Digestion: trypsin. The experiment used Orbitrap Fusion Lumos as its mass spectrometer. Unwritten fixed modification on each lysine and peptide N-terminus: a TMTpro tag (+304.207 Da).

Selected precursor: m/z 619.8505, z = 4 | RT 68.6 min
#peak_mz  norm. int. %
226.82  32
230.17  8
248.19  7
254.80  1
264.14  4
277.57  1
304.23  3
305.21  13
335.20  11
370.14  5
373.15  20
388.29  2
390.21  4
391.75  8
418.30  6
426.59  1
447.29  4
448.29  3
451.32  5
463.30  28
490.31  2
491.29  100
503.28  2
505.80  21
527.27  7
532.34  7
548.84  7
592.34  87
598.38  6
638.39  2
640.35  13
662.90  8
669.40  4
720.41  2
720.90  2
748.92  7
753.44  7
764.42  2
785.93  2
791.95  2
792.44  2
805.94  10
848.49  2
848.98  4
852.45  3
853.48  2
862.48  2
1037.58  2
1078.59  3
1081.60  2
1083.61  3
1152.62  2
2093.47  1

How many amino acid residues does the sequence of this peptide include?
Length: 16 residues.

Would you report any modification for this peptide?
Yes. What should be reported: deamidation on N7.

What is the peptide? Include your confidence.
* LMDKVEN[Deamidated]GNIILHTNR (99%)

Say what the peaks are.
mz,ion
264.14,y4²⁺
305.21,whole tag
390.21,y3
418.30,b1
527.27,y4
548.84,b4²⁺
598.38,b5²⁺
640.35,y5
662.90,b6²⁺
720.41,b7²⁺
720.90,b7²⁺ iso1
748.92,b8²⁺
753.44,y6
805.94,b9²⁺
853.48,b10-H2O²⁺
862.48,b10²⁺
1037.58,y9
1152.62,y10

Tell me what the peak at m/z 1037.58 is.
The ion y9 accounts for m/z 1037.58: the last 9 residues (GNIILHTNR), charge 1+.

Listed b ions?
b1, b4, b5, b6, b7, b8, b9 and b10.

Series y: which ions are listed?
y3, y4, y5, y6, y9 and y10.